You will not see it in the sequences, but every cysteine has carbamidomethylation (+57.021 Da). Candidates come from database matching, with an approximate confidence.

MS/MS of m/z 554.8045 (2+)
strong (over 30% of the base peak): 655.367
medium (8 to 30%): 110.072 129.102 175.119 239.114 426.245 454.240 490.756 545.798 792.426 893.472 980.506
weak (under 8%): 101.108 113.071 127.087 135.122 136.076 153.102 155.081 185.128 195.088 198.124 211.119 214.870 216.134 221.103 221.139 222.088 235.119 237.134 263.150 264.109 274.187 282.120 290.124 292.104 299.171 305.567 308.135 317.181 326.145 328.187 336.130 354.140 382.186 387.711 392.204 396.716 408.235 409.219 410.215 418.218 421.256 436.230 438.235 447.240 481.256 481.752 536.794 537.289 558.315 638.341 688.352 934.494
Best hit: KSTHPHFVR
Estimated probability: 0.99
Mods: none; Monoisotopic mass: 1107.5938 Da; Cleavages seen: 8 of 8; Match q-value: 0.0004; Source protein: Myosin-4 (Myh4, Q5SX39); Position in protein: 667-675; Neutral mass: 1107.594 Da; Termini: one end was not made by the enzyme
Peak annotations: 101.108 a1, 110.072 H immonium, 175.119 y1, 198.124 b2-H2O, 211.119 int. TH-CO, 216.134 b2, 221.103 int. TH-H2O, 235.119 int. HP, 239.114 int. TH, 274.187 y2, 299.171 b3-H2O, 308.135 int. STH-H2O, 317.181 b3, 326.145 int. STH, 328.187 y5^2, 382.186 int. PHF, 396.716 y6^2, 418.218 b7^2, 421.256 y3, 426.245 a4, 436.230 b4-H2O, 438.235 y7-H2O^2, 447.240 y7^2, 454.240 b4, 481.256 int. PHFV, 481.752 y8-H2O^2, 490.756 y8^2, 545.798 parent-H2O^2, 558.315 y4, 638.341 y5-NH3, 655.367 y5, 688.352 b6, 792.426 y6, 893.472 y7, 934.494 b8, 980.506 y8

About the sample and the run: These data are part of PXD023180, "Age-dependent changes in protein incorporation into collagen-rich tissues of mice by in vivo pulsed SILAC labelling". The biological source of the sample is Mus musculus. Recorded for this sample: treatment: pulsed SILAC heavy lysine diet. Cleavage enzyme: trypsin. Peptides were fragmented with HCD.